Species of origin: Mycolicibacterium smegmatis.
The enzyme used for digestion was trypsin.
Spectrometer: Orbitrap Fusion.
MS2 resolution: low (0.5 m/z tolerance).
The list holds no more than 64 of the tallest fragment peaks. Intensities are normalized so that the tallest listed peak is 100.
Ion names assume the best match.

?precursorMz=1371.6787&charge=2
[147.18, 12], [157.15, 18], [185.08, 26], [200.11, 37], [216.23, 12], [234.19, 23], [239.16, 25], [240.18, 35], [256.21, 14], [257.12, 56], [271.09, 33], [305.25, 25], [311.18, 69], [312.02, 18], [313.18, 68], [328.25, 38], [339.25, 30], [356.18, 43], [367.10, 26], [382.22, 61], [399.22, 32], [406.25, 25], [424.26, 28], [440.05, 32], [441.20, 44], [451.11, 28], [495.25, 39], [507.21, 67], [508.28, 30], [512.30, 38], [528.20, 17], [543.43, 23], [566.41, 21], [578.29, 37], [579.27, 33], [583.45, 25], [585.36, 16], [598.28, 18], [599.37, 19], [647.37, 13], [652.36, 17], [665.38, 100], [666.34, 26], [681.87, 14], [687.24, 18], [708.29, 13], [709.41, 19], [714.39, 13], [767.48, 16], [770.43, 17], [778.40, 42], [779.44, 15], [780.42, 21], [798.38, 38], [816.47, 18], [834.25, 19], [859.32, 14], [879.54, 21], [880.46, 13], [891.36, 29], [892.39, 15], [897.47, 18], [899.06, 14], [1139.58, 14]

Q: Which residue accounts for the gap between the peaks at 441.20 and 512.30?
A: The two peaks differ by 71.10; this matches alanine (A), residue mass 71.04.

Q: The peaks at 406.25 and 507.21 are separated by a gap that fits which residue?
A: That is a gap of 100.96, so it matches threonine (T) (residue mass 101.05).

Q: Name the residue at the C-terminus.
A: The residue is lysine (K).

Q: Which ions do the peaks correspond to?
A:
147.18 → y1
157.15 → a2
185.08 → b2
234.19 → y2
305.25 → y3
313.18 → b3
406.25 → y4
424.26 → b4-NH3
441.20 → b4
495.25 → b5-NH3
507.21 → y5
508.28 → y5+i
512.30 → b5
578.29 → y6
665.38 → y7
666.34 → y7+i
709.41 → b8-H2O
770.43 → a9
778.40 → y8
779.44 → y8+i
780.42 → b9-H2O
798.38 → b9
879.54 → b10-H2O
891.36 → y9
892.39 → y9+i
897.47 → b10
1139.58 → y11

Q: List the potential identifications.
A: LAQQAAGSAVAYLDDETM(+15.99)LLSATTASK
Posterior probability: 99%